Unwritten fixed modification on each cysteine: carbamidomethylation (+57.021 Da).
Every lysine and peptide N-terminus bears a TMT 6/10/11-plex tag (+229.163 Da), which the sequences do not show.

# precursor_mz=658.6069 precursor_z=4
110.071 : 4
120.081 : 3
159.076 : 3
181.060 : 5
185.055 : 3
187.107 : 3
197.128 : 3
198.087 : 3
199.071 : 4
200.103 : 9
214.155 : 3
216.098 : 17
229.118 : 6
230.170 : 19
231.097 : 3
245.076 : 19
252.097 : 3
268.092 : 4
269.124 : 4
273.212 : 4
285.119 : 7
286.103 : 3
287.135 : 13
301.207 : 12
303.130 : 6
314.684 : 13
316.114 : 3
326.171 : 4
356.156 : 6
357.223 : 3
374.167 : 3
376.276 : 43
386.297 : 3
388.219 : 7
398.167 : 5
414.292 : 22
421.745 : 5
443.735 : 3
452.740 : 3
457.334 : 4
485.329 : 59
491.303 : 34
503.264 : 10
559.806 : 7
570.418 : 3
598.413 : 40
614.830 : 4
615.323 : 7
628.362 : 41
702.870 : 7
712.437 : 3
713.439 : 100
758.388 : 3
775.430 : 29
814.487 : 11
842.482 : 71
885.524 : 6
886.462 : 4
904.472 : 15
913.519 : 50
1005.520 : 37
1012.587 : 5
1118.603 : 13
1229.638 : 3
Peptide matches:
#1 ALALDEAVSQSAQITEFHDK (prob. 99%)
Molecular formula: C110[13C]8H189N27[15N]2O38 | Calculated monoisotopic mass: 2630.3957 Da | Precursor mass error: +1.0 ppm | Precursor neutral mass: 2630.398 Da | Residues the ladder does not order: S9-Q10, S11-Q13
Labelled peaks:
110.071 → imm H
120.081 → imm F
159.076 → int. SA
187.107 → int. VS
198.087 → int. SQ-H2O
200.103 → int. AQ
216.098 → int. SQ
229.118 → int. LD
230.170 → tag ion
231.097 → int. TE
245.076 → int. DE
269.124 → int. QSA-H2O
273.212 → a1
285.119 → int. SQS-H2O
287.135 → int. QSA
301.207 → b1
303.130 → int. SQS
314.684 → y3²⁺
316.114 → int. DEA
374.167 → int. SQSA
376.276 → y1
386.297 → a2
388.219 → y4²⁺
414.292 → b2
443.735 → y5-H2O²⁺
452.740 → y5²⁺
457.334 → a3
485.329 → b3
491.303 → y2
503.264 → y6²⁺
559.806 → y7²⁺
570.418 → a4
598.413 → b4
614.830 → y8-H2O²⁺
615.323 → y8-NH3²⁺
628.362 → y3
702.870 → y10²⁺
713.439 → b5
758.388 → y11-NH3²⁺
775.430 → y4
814.487 → a6
842.482 → b6
885.524 → a7
886.462 → y5-H2O
904.472 → y5
913.519 → b7
1005.520 → y6
1012.587 → b8
1118.603 → y7
1229.638 → y8-NH3

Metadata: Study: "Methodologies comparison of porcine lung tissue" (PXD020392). Material from Sus scrofa domesticus was analysed. Recorded for this sample: material: lung tissue; tmt mix: control and hydrogen sulfide inhalation lung samples; fraction: fraction 4. The digest was prepared with trypsin. Spectra from Orbitrap Fusion Lumos, fragmentation method HCD.